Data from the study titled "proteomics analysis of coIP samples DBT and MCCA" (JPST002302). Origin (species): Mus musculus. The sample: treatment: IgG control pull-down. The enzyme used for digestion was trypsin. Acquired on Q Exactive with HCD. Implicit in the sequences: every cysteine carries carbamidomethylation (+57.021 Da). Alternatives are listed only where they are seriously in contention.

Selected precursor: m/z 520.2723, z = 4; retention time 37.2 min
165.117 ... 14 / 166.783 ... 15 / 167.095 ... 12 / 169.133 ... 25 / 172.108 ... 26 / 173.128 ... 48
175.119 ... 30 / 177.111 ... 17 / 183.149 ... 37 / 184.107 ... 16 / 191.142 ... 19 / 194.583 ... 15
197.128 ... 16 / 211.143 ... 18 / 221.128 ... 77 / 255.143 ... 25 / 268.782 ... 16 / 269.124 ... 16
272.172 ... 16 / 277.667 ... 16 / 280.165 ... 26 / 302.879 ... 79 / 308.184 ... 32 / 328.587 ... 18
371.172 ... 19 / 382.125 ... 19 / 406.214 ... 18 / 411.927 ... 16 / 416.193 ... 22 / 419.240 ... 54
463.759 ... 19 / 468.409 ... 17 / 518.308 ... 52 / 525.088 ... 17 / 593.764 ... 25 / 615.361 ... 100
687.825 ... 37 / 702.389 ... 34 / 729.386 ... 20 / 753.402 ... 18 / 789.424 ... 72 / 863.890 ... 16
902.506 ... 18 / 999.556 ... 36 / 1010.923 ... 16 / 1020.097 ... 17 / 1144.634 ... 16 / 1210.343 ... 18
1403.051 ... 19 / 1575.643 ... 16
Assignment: TFGGAPGFSLGSPLSSPVFPR - 90%
Chemical formula: C97H144N24O27
Error: -1.5 ppm
Cleavages seen: 9 of 20
Species: Mus musculus
Order not shown by the fragments: T1-S12
Peak labels:
169.133	internal PV-CO
175.119	y1
183.149	internal PL-CO
197.128	internal PV
211.143	internal PL
221.128	a2
255.143	y2-NH3
272.172	y2
308.184	y5^2
416.193	b5-H2O
419.240	y3
518.308	y4
615.361	y5
702.389	y6
789.424	y7
902.506	y8
999.556	y9